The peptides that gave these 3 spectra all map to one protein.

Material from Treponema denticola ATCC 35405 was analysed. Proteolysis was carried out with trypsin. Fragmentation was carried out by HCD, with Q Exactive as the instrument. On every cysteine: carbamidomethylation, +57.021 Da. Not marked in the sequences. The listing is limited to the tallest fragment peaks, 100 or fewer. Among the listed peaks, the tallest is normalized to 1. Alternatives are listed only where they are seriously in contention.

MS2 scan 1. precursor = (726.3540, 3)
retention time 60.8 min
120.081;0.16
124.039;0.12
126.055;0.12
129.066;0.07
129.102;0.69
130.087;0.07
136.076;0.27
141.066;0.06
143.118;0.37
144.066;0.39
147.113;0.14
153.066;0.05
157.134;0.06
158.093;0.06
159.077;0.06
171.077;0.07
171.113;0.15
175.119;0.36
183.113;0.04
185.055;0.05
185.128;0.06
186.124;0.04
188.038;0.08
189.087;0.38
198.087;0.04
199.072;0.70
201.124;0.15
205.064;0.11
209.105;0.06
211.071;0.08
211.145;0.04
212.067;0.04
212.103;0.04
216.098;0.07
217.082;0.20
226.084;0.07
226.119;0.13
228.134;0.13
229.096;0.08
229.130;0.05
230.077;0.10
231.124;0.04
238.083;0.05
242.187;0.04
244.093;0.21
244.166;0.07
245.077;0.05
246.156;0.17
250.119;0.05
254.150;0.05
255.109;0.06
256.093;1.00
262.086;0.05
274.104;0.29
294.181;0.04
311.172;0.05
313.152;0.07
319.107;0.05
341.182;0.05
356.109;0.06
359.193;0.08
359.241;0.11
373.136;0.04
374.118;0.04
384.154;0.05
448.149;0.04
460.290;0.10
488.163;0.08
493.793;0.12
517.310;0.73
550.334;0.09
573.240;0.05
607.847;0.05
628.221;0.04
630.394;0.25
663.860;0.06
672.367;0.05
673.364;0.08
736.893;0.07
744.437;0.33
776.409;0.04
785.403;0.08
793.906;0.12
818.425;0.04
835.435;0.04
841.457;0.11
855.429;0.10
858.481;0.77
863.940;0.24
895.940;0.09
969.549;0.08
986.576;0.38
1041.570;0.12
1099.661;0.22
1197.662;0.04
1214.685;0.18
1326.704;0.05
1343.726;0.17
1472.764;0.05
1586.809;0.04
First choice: DTGLGM(ox)NEEDLKNNLGTIAR, 99%
Labelled peaks: 256.093 (b3-H2O), 858.481 (y8), 517.310 (y5), 199.072 (b2-H2O), 986.576 (y9), 189.087 (a2), 143.118 (int. GL-CO), 175.119 (y1), 744.437 (y7), 274.104 (b3), 630.394 (y6), 863.940 (y16-CH4SO²⁺), 1099.661 (y10), 244.093 (int. NE), 217.082 (b2), 1214.685 (y11), 1343.726 (y12), 246.156 (y2), 171.113 (int. GL), 228.134 (int. NL), 793.906 (y14²⁺), 493.793 (y9²⁺), 359.241 (y3), 841.457 (y8-NH3), 205.064 (int. GM(ox)), 460.290 (y4), 550.334 (y10²⁺), 895.940 (y16²⁺), 488.163 (int. NEED), 785.403 (y14-NH3²⁺), 229.096 (int. NN), 969.549 (y9-NH3), 736.893 (y13²⁺), 216.098 (int. NE-CO), 226.084 (int. NE-H2O), 159.077 (int. TG), 185.128 (int. IA), 158.093 (y1-NH3), 356.109 (int. EED-H2O), 141.066 (int. TG-H2O), 663.860 (y12-NH3²⁺), 157.134 (int. IA-CO), 262.086 (int. M(ox)N), 245.077 (int. ED), 1472.764 (y13), 229.130 (y2-NH3), 1326.704 (y12-NH3), 672.367 (y12²⁺), 607.847 (y11²⁺), 319.107 (int. GM(ox)N), 573.240 (b6-H2O), 242.187 (int. LK), 448.149 (int. GM(ox)NE), 373.136 (int. NEE), 374.118 (int. EED), 1197.662 (y11-NH3), 1586.809 (y14)

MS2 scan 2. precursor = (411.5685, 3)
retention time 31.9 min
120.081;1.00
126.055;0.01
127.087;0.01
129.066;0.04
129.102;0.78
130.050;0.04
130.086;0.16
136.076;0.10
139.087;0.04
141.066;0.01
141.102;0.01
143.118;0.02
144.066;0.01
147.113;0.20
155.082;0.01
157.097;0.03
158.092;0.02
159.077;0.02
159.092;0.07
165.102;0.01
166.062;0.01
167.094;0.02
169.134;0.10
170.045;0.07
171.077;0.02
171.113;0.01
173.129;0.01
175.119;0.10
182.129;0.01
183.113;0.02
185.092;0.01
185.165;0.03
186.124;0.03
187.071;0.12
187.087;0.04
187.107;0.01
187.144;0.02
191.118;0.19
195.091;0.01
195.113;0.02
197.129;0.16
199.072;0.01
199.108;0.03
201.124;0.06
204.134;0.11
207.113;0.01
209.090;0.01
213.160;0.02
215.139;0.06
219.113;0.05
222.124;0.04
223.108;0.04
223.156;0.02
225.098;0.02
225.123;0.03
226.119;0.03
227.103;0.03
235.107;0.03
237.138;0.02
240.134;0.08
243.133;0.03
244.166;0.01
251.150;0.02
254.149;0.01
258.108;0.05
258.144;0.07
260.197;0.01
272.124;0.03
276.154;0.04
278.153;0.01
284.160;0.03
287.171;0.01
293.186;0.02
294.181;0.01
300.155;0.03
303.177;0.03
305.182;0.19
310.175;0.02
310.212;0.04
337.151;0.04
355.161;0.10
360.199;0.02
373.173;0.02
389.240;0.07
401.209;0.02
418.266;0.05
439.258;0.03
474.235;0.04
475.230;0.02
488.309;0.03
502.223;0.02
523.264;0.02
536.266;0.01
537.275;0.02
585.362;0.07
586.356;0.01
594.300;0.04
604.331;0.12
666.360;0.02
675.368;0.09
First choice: EKDFKPVLEK, 99%
Labelled peaks: 120.081 (imm F), 129.102 (y1-H2O), 147.113 (y1), 130.086 (y1-NH3), 355.161 (b3-H2O), 240.134 (b2-H2O), 585.362 (y5), 258.144 (b2), 389.240 (y3), 276.154 (y2), 187.087 (b3²⁺), 310.212 (int. PVL), 488.309 (y4), 439.258 (int. PVLE), 293.186 (y5²⁺), 373.173 (b3)

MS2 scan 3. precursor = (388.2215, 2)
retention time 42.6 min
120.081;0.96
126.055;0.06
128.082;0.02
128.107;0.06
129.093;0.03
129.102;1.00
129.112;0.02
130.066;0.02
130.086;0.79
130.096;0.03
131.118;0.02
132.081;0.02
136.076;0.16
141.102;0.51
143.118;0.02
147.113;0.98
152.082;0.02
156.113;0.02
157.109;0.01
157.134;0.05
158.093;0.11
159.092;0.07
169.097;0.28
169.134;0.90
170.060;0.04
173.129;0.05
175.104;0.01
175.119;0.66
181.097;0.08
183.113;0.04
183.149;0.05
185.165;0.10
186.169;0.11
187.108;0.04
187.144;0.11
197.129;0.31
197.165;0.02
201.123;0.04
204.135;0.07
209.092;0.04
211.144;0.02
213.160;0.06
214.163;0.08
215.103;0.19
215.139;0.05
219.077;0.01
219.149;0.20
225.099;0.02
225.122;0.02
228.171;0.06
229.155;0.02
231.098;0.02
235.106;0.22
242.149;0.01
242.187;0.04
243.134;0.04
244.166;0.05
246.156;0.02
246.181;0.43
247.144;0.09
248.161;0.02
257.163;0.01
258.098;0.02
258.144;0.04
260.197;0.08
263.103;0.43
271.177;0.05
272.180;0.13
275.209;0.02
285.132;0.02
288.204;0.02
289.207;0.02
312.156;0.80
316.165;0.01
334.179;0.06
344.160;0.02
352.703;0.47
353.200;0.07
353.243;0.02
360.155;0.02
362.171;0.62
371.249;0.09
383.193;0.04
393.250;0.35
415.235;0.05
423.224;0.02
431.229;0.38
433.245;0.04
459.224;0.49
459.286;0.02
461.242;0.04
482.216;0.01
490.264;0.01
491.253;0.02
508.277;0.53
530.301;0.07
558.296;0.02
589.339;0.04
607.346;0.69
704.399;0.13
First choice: APVDFVK, 99%
Labelled peaks: 129.102 (y1-H2O), 147.113 (y1), 120.081 (imm F), 169.134 (int. PV-CO), 312.156 (int. PVD), 130.086 (y1-NH3), 607.346 (y5), 362.171 (int. VDF), 508.277 (y4), 141.102 (a2), 459.224 (int. PVDF), 352.703 (y6²⁺), 246.181 (y2), 263.103 (int. DF), 393.250 (y3), 197.129 (int. PV), 169.097 (b2), 235.106 (int. DF-CO), 219.149 (int. FV-CO), 215.103 (int. VD), 704.399 (y6), 247.144 (int. FV), 228.171 (y2-H2O), 383.193 (b4), 461.242 (int. VDFV), 589.339 (y5-H2O), 187.108 (int. VD-CO), 558.296 (int. PVDFV), 229.155 (y2-NH3), 491.253 (y4-NH3), 490.264 (y4-H2O)

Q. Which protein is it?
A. Chaperone protein HtpG (htpG, P61188).

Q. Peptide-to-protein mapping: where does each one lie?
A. DTGLGMNEEDLKNNLGTIAR (77-96), EKDFKPVLEK (518-527), APVDFVK (624-630).

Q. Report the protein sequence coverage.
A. 37 out of 640 residues (6%).